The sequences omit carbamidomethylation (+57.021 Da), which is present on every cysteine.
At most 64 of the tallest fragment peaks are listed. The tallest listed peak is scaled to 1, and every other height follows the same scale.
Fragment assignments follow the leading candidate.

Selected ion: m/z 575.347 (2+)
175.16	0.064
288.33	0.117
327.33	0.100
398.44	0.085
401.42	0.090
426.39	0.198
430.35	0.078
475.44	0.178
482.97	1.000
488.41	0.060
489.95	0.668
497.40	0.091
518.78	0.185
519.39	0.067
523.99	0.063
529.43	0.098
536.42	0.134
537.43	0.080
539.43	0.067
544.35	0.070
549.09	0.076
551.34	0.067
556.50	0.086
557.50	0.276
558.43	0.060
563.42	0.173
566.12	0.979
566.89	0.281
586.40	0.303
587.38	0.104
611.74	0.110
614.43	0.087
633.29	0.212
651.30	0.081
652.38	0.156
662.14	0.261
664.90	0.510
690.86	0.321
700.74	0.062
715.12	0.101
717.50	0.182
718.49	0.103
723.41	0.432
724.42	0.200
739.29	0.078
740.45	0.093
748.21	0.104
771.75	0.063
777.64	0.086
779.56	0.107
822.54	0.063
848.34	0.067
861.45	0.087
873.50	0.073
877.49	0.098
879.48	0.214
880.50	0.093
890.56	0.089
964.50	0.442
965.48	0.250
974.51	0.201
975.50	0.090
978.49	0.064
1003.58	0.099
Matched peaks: 475.44 [y8(2+)], 518.78 [y9(2+)], 536.42 [y4], 566.12 [prec-18(2+)], 614.43 [b6], 633.29 [y5-18], 651.30 [y5], 779.56 [y6], 873.50 [b8-17], 890.56 [b8], 1003.58 [b9]
Possible identities:
  LSGIKDIYIK	0.99
Modifications: none | Elemental formula: C54H92N12O15 | Calculated mass: 1148.6805 Da | Intensity explained: 20% | Backbone bonds with an ion: 7 of 9 | Observed mass: 1148.679 Da | Residues the ladder does not order: G3-I4, I7-Y8

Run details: The material is from Magallana gigas. Recorded for this sample: material: gill mitochondria; extract: phosphoprotein-enriched mitochondrial proteins. For digestion, trypsin was used. Frag. method: CID. The fragment scans are low resolution (about ±0.5 m/z).